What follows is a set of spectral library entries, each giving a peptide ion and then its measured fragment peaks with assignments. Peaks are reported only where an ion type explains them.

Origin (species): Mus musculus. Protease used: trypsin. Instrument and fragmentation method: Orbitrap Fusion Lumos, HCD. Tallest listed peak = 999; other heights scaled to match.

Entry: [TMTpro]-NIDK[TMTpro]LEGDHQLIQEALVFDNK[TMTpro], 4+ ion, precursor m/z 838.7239
m_z=110.07 I=69 ann=imm. H
m_z=120.08 I=64 ann=imm. F
m_z=242.15 I=40 ann=int QL
m_z=305.21 I=105 ann=tag ion
m_z=329.15 I=95 ann=int QEA
m_z=451.32 I=244 ann=y1
m_z=540.34 I=52 ann=b4++
m_z=544.31 I=184 ann=b9+++
m_z=565.36 I=309 ann=y2
m_z=586.99 I=999 ann=b10+++
m_z=596.88 I=53 ann=b5++
m_z=624.69 I=850 ann=b11+++
m_z=647.37 I=93 ann=b3
m_z=661.40 I=75 ann=b6++
m_z=662.38 I=375 ann=b12+++
m_z=680.39 I=384 ann=y3
m_z=705.07 I=409 ann=b13+++
m_z=747.43 I=339 ann=b8++
m_z=748.08 I=627 ann=b14+++
m_z=771.76 I=378 ann=b15+++
m_z=809.45 I=58 ann=b16+++
m_z=815.96 I=311 ann=b9++
m_z=827.46 I=555 ann=y4
m_z=879.99 I=265 ann=b10++
m_z=926.53 I=186 ann=y5
m_z=936.53 I=249 ann=b11++
m_z=993.07 I=210 ann=b12++
m_z=1039.61 I=79 ann=y6
m_z=1057.10 I=43 ann=b13++
m_z=1121.62 I=45 ann=b14++
m_z=1148.63 I=44 ann=b15-NH3++
m_z=1157.15 I=68 ann=b15++
Reliability: almost certain